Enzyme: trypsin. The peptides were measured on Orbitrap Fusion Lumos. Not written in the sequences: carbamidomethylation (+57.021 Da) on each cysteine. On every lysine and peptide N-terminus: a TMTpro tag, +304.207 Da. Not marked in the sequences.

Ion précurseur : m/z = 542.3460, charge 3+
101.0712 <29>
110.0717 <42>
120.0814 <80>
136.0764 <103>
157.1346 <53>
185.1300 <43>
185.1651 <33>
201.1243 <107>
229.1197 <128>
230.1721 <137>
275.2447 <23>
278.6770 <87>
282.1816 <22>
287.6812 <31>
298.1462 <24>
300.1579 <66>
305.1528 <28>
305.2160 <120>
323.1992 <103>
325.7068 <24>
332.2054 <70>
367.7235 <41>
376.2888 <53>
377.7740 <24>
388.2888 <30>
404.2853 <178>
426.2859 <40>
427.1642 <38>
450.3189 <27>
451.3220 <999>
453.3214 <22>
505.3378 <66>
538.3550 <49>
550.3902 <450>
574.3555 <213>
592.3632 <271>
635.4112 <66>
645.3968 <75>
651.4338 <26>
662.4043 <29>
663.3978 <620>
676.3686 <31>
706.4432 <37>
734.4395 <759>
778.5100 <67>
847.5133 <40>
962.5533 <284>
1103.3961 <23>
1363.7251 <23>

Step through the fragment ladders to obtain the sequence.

The neutral mass is 1624.016 Da for the 3+ precursor at m/z 542.3460.

y ions read from the C-terminal end; the starting point is water plus a proton (19.018):
y1 451.3220: +432.3042 = K(+304.21)
y2 550.3902: +99.0682 = V
y4 778.5100: +228.1198 = a gap that fits D + L/I, or E + V (order open)
End of the y ladder to MH+: 846.51 = an unresolved gap

The b series is read from the N-terminus and starts from a proton (1.007):
b1 404.2853: +403.2780 = V with the terminal +304.21
b2 505.3378: +101.0525 = T
b3 592.3632: +87.0254 = S
b4 663.3978: +71.0346 = A
b5 734.4395: +71.0417 = A
b6 847.5133: +113.0738 = L/I
b7 962.5533: +115.0400 = D
MH+ - H2O - last b ion: 644.46 = an unresolved gap

The complement of y 550.3902 lies 113.09 from b 962.5533: L/I

Peptide match VTSAALDLVK; calc. mass 1624.006 Da. The masses do not tell L from I, so that choice is not read from the ladders.

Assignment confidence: 99%
Peak identities: {"y1": 451.3220, "y2": 550.3902, "y4": 778.5100, "b1": 404.2853, "b2": 505.3378, "b3": 592.3632, "b4": 663.3978, "b5": 734.4395, "b6": 847.5133, "b7": 962.5533, "b3-H2O": 574.3555, "b4-H2O": 645.3968, "a1": 376.2888, "a4": 635.4112, "a5": 706.4432, "int AL-CO": 157.1346, "int AL": 185.1300, "int LD-CO": 201.1243, "int LD": 229.1197, "int ALD": 300.1579, "cleaved tag": 305.2160}